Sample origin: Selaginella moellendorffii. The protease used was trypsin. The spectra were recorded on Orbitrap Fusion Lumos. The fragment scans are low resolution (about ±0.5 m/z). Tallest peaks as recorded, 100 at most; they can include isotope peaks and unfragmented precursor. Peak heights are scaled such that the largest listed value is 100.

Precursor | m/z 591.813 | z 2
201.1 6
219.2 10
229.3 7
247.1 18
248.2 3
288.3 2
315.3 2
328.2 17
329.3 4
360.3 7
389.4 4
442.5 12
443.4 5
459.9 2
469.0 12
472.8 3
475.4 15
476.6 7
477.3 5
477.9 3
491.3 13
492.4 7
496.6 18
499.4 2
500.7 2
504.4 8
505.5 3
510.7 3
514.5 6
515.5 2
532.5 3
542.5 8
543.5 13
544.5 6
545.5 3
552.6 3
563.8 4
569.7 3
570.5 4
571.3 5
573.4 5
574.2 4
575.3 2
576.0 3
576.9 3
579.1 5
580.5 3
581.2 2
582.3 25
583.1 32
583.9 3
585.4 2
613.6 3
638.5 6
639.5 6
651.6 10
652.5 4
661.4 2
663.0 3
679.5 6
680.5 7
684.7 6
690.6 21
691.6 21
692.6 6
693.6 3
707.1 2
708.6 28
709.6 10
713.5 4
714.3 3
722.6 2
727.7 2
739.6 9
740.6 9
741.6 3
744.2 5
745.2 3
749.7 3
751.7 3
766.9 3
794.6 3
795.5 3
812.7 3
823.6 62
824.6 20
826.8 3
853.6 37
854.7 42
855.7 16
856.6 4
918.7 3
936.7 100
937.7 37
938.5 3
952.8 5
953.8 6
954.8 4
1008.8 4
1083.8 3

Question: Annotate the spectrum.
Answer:
ion	m/z
y2 +LR	288.3
y3 +T	389.4
y4 +D	504.4
y5 +F	651.6
y6 +G	708.6
y7 +D	823.6
y8 +I	936.7
y8++	469.0
y9++ +F	542.5
b3 +VFI	360.3
b4 +D	475.4
b5 +G	532.5
b6 +F	679.5
b7 +D	794.6
y6-H2O	690.6
y8-H2O	918.7
b2-H2O	229.3
b6-H2O	661.4
a2	219.2
prec-H2O++	583.1
y4 M+1	505.5
y5 M+1	652.5
y6 M+1	709.6
y7 M+1	824.6
y8 M+1	937.7

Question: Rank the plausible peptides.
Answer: VFIDGFDTLR (0.99)

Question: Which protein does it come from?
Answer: Peptidase C1A papain C-terminal domain-containing protein (SELMODRAFT_78855, D8QUV5), residues 246 to 255; number of other genes with the same peptide: 1.

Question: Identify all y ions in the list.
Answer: y2, y3, y4, y5, y6, y7, y8 and y9.

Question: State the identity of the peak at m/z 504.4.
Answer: m/z 504.4 is labelled y4, which refers to the last 4 residues (DTLR), charge 1+.

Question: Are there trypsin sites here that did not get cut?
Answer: Zero missed sites.